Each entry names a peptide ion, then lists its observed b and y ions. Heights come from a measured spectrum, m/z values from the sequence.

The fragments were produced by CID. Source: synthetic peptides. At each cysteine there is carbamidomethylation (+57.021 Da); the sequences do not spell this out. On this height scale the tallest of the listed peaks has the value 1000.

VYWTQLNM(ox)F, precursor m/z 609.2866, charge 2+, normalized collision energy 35
[263.139,90] b2
[313.122,180] y2
[427.165,1000] y3
[449.218,240] b3
[540.249,340] y4
[550.266,230] b4
[668.307,210] y5
[678.325,300] b5
[769.355,260] y6
[791.409,930] b6
[905.452,220] b7
[955.434,60] y7
[1052.487,200] b8

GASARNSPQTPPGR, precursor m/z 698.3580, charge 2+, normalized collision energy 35
[216.098,28] b3
[287.135,28] b4
[329.193,85] y3
[426.246,1000] y4
[443.236,197] b5
[477.244,28] y9++
[527.294,225] y5
[534.265,14] b11++
[555.294,56] y10++
[557.279,141] b6
[590.813,42] y11++
[611.302,28] b13++
[634.329,56] y12++
[644.311,296] b7
[655.352,99] y6
[669.847,70] y13++
[741.364,42] b8
[752.405,747] y7
[839.437,380] y8
[869.422,225] b9
[953.480,676] y9
[970.470,817] b10
[1067.523,42] b11
[1221.597,225] b13

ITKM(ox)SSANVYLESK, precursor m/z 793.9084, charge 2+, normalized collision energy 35
[234.145,78] y2
[343.234,98] b3
[363.187,98] y3
[426.727,98] y7++
[476.271,216] y4
[490.269,98] b4
[577.301,39] b5
[622.795,39] y11++
[639.335,451] y5
[664.333,78] b6
[686.842,1000] y12++
[720.856,39] b13++
[735.371,98] b7
[737.366,431] y13++
[738.403,137] y6
[849.413,39] b8
[852.446,177] y7
[923.483,216] y8
[948.482,177] b9
[1010.515,255] y9
[1097.547,667] y10
[1111.545,118] b10
[1224.629,118] b11
[1244.583,569] y11
[1353.672,196] b12
[1372.678,39] y12
[1440.704,39] b13

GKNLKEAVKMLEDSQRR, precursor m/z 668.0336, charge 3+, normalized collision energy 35
[273.659,130] y4++
[300.167,30] b3
[331.220,50] y2
[395.694,30] y6++
[413.251,60] b4
[452.236,10] y7++
[517.756,40] y8++
[541.346,70] b5
[546.311,100] y4
[550.318,20] b10++
[581.803,50] y9++
[606.860,840] b11++
[631.338,90] y10++
[661.338,10] y5
[728.895,30] b13++
[731.378,720] y12++
[741.425,20] b7
[772.411,20] b14++
[795.425,1000] y13++
[836.440,20] b15++
[840.494,30] b8
[851.967,720] y14++
[903.464,20] y7
[908.989,1000] y15++
[914.491,120] b16++
[1341.756,10] b12
[1456.783,30] b13

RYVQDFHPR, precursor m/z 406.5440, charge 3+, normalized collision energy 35
[175.119,160] y1
[205.119,130] y3++
[272.172,690] y2
[274.153,50] b4++
[278.653,1000] y4++
[320.172,40] b2
[331.666,30] b5++
[336.167,50] y5++
[419.240,110] b3
[449.730,10] y7++
[473.730,170] b7++
[522.257,50] b8++
[531.262,80] y8++
[547.299,40] b4
[556.299,60] y4
[662.326,540] b5
[671.326,80] y5
[809.394,100] b6

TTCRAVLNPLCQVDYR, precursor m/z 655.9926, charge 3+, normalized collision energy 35
[227.108,10] y3++
[338.182,230] y2
[340.672,40] y5++
[401.716,60] b7++
[420.687,100] y6++
[453.209,250] y3
[458.737,140] b8++
[477.229,20] y7++
[507.263,370] b9++
[519.234,40] b4
[525.755,1000] y8++
[552.278,230] y4
[563.805,760] b10++
[582.777,380] y9++
[590.271,40] b5
[639.319,180] y10++
[643.821,400] b11++
[680.336,230] y5
[688.853,20] y11++
[689.340,120] b6
[707.850,160] b12++
[724.372,20] y12++
[757.384,340] b13++
[802.424,220] b7
[814.898,260] b14++
[840.367,900] y6
[882.438,140] y14++
[896.429,80] b15++
[916.467,460] b8
[953.451,70] y7
[1013.520,30] b9
[1050.504,370] y8
[1126.604,60] b10
[1164.547,90] y9

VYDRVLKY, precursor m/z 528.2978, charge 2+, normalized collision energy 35
[182.081,90] y1
[263.139,70] b2
[310.176,150] y2
[339.719,30] y5++
[378.166,50] b3
[397.232,40] y6++
[423.260,80] y3
[437.761,330] b7++
[478.764,90] y7++
[522.329,30] y4
[534.267,30] b4
[633.336,130] b5
[678.430,80] y5
[746.420,1000] b6
[793.457,180] y6
[874.515,220] b7
[956.520,50] y7

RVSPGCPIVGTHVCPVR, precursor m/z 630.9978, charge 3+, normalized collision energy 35
[220.634,20] b4++
[249.145,30] b5++
[256.177,50] b2
[274.187,10] y2
[315.673,20] y5++
[329.160,60] b6++
[343.209,120] b3
[371.240,190] y3
[377.687,340] b7++
[384.203,320] y6++
[434.229,250] b8++
[440.262,20] b4
[463.237,310] y8++
[483.763,140] b9++
[497.283,160] b5
[512.274,300] b10++
[531.271,750] y4
[562.798,40] b11++
[569.313,20] y10++
[617.840,350] y11++
[657.314,1000] b6
[680.861,340] b13++
[697.855,10] y12++
[726.366,20] y13++
[754.366,20] b7
[760.877,170] b14++
[767.398,400] y6
[774.892,90] y14++
[809.403,60] b15++
[818.408,40] y15++
[858.937,320] b16++
[867.451,590] b8
[868.446,460] y7
[925.467,890] y8
[966.519,320] b9
[1023.540,120] b10
[1024.536,500] y9
[1124.588,190] b11
[1137.620,20] y10
[1234.672,60] y11

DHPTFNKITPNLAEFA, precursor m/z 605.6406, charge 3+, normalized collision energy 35
[237.123,118] y2
[366.166,26] y3
[437.203,26] y4
[477.246,26] b8++
[527.769,158] b9++
[576.296,395] b10++
[633.317,26] b11++
[689.859,92] b12++
[725.378,197] b13++
[761.383,66] y7
[781.914,66] y14++
[789.899,1000] b14++
[862.430,26] y8
[863.433,540] b15++

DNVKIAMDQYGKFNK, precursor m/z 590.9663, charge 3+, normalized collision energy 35
[261.156,30] y2
[329.146,10] b3
[378.706,30] y6++
[386.705,10] b7++
[408.224,40] y3
[442.735,130] y7++
[444.218,20] b8++
[457.241,380] b4
[500.248,150] y8++
[508.247,30] b9++
[536.319,20] y4
[565.769,220] y9++
[570.325,190] b5
[593.341,10] y5
[601.287,690] y10++
[641.362,30] b6
[657.829,1000] y11++
[682.337,20] b12++
[721.877,70] y12++
[755.872,40] b13++
[756.404,100] y6
[771.411,50] y13++
[772.402,90] b7
[812.893,30] b14++
[884.462,50] y7
[887.429,30] b8
[999.489,30] y8
[1015.488,10] b9
[1201.567,10] y10

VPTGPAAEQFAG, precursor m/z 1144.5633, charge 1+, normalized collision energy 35
[422.203,10] y4
[523.287,90] b6
[594.325,210] b7
[723.367,440] b8
[790.373,240] y8
[847.394,490] y9
[851.426,440] b9
[948.442,290] y10
[998.494,800] b10
[1045.495,470] y11
[1069.531,1000] b11